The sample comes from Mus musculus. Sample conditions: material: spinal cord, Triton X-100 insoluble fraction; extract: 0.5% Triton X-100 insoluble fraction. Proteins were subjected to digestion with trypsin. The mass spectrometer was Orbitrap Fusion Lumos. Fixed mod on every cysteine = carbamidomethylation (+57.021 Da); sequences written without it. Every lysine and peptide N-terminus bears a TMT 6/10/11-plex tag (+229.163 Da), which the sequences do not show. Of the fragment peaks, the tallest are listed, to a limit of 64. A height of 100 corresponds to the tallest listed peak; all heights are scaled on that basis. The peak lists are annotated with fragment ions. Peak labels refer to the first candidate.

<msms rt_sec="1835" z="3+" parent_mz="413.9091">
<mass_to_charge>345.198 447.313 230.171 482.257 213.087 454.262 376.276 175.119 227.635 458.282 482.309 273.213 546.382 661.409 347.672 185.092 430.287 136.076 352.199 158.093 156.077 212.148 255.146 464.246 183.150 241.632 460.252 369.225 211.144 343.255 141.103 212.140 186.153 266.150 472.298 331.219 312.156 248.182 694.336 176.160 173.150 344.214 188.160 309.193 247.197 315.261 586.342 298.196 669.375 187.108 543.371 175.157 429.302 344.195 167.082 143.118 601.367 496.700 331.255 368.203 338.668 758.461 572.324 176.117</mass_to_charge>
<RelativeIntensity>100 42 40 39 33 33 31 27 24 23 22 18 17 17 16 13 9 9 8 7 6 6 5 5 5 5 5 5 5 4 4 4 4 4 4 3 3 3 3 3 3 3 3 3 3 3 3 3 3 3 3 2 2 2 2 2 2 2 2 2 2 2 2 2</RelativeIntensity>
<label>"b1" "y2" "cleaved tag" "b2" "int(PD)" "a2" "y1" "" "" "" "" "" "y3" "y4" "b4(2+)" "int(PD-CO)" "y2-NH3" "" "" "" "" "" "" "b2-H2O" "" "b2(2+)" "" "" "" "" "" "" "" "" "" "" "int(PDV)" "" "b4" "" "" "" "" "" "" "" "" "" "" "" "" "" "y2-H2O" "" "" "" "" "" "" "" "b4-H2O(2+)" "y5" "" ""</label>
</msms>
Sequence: DHPDVAK
Reliability: 99%
Modified residues: only the fixed ones | Matched intensity: 61% | Bonds covered: 6 of 6 | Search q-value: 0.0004 | Observed mass: 1238.705 Da | Order taken from the database: none